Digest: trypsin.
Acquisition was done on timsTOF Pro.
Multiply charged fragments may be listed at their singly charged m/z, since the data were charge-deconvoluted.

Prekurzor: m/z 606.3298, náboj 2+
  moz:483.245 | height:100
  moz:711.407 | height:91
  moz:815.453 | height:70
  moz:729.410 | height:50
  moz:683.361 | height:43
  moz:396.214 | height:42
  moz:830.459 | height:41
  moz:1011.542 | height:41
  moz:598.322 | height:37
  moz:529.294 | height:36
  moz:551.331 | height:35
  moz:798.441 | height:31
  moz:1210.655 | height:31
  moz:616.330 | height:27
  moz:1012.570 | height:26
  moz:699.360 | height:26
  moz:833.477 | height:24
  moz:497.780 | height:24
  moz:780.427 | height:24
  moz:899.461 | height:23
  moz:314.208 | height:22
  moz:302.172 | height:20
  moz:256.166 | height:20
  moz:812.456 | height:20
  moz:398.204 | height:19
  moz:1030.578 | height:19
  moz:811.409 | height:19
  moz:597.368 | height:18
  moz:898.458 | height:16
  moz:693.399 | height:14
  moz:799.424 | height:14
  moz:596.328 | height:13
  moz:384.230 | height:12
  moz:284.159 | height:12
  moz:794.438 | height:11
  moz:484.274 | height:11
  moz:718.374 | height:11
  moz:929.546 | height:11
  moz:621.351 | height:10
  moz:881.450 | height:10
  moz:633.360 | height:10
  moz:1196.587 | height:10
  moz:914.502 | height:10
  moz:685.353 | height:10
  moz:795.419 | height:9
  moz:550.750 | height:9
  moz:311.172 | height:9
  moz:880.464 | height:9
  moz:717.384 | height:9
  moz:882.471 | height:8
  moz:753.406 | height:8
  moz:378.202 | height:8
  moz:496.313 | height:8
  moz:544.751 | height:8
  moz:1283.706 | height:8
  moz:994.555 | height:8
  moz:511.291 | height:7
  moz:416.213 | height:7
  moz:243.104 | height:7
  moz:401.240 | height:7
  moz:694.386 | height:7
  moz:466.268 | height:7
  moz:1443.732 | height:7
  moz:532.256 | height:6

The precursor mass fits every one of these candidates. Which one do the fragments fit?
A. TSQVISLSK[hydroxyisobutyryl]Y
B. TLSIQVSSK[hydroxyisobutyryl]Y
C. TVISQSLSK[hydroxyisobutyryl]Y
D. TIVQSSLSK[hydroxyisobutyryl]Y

Option C.

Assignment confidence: 90%
Peak assignments:
* 284.159 = internal SK[hydroxyisobutyryl]-H2O
* 302.172 = internal SK[hydroxyisobutyryl]
* 314.208 = b3
* 378.202 = y2-H2O
* 396.214 = y2
* 401.240 = b4
* 416.213 = internal ISQS
* 483.245 = y3
* 511.291 = b5-H2O
* 529.294 = b5
* 596.328 = y4
* 598.322 = b6-H2O
* 616.330 = b6
* 683.361 = y5
* 711.407 = b7-H2O
* 729.410 = b7
* 798.441 = b8-H2O
* 799.424 = b8-NH3
* 811.409 = y6
* 898.458 = y7
* 1011.542 = y8
* 1012.570 = b9-H2O
* 1030.578 = b9